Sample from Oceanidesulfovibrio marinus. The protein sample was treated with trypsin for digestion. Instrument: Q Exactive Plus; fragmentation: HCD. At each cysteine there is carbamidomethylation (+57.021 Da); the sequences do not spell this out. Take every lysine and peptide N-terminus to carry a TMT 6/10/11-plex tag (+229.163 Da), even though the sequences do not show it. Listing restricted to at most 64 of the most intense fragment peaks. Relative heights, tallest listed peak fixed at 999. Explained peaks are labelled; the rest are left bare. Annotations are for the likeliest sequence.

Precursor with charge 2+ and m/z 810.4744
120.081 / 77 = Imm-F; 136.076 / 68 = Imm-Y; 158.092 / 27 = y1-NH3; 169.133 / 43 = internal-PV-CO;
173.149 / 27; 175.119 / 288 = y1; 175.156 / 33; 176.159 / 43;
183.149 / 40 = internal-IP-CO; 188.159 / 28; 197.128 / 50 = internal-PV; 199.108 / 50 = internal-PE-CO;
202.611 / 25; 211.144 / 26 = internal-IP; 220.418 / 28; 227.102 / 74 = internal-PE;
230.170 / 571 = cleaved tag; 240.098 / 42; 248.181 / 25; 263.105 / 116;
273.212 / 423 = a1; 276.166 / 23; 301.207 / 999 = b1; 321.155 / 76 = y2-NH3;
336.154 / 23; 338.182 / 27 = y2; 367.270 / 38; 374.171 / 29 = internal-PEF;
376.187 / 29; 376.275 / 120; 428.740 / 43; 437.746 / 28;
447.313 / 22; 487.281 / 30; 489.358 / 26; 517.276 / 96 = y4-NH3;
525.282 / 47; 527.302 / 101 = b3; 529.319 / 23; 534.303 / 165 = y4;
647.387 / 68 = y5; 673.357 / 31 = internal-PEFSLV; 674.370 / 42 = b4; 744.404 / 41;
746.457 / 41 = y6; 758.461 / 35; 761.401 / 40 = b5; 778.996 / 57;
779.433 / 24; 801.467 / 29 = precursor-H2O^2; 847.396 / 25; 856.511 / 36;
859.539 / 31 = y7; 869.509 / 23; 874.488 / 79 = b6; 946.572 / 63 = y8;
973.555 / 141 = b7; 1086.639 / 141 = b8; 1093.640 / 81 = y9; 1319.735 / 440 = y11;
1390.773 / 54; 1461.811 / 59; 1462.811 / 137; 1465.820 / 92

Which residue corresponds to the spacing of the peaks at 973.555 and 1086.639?
Peak-to-peak difference 113.084; matches leucine or isoleucine (L/I), residue mass 113.084.

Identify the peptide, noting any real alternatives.
APEFSLVIPVYR 99%